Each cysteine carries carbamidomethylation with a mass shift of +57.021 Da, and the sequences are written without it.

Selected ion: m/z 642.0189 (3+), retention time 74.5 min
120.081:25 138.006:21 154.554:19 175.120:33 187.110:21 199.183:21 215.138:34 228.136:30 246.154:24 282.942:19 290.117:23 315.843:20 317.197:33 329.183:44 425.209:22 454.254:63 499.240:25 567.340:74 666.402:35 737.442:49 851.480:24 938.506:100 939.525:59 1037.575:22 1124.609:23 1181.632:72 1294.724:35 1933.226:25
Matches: {"GGLTGMLLGSVSNAVLHAAR": 0.99}
Mods: none
Formula: C82H142N26O25S
Theoretical neutral mass: 1923.0360 Da
Precursor mass error: -0.6 ppm
Explained intensity: 75%
Taxon: Mycobacterium tuberculosis
Observed mass: 1923.035 Da
Residues the ladder does not order: G1-L3, G5-L7
Annotation: 175.120 [y1+]; 215.138 [int LT]; 228.136 [b3+]; 246.154 [y2+]; 290.117 [int TGM]; 317.197 [y3+]; 329.183 [b4+]; 454.254 [y4+]; 499.240 [b6-H2O+]; 567.340 [y5+]; 666.402 [y6+]; 737.442 [y7+]; 851.480 [y8+]; 938.506 [y9+]; 1037.575 [y10+]; 1124.609 [y11+]; 1181.632 [y12+]; 1294.724 [y13+]

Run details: Source organism: Mycobacterium tuberculosis. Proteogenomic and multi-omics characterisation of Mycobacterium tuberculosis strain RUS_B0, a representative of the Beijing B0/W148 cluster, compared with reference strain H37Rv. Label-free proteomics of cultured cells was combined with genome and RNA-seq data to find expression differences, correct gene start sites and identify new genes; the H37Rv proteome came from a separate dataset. Sample conditions: material: cells; medium: Middlebrook 7H9 with OADC; extract: whole-cell lysate, in-gel trypsin digest. The proteins underwent trypsin digestion. Measured on Q Exactive.